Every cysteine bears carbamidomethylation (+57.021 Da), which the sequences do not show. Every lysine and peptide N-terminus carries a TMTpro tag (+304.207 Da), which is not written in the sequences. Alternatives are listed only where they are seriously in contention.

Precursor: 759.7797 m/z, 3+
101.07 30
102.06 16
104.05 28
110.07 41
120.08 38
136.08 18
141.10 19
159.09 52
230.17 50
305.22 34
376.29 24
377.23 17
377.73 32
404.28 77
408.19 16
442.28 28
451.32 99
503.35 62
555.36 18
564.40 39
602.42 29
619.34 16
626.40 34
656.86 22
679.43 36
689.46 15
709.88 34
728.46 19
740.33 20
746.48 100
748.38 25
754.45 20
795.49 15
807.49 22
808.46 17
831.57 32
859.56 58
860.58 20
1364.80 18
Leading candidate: VVVSGLPPSGSWQDLK - 99%
Chemical formula: C92[13C]14H171N21[15N]4O29
Species: Mus musculus
Observed mass: 2276.317 Da
Order not shown by the fragments: P7-W12
Labelled peaks: 101.07 -> immonium Q, 159.09 -> immonium W, 305.22 -> intact tag, 376.29 -> a1, 404.28 -> b1, 451.32 -> y1, 503.35 -> b2, 564.40 -> y2, 602.42 -> b3, 679.43 -> y3, 689.46 -> b4, 709.88 -> y10²⁺, 728.46 -> b5-H2O, 746.48 -> b5, 807.49 -> y4, 831.57 -> a6, 859.56 -> b6

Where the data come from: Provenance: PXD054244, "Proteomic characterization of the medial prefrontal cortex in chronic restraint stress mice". The material is from Mus musculus. The sample: material: medial prefrontal cortex. Proteolysis: trypsin. Data were collected on Orbitrap Fusion Lumos.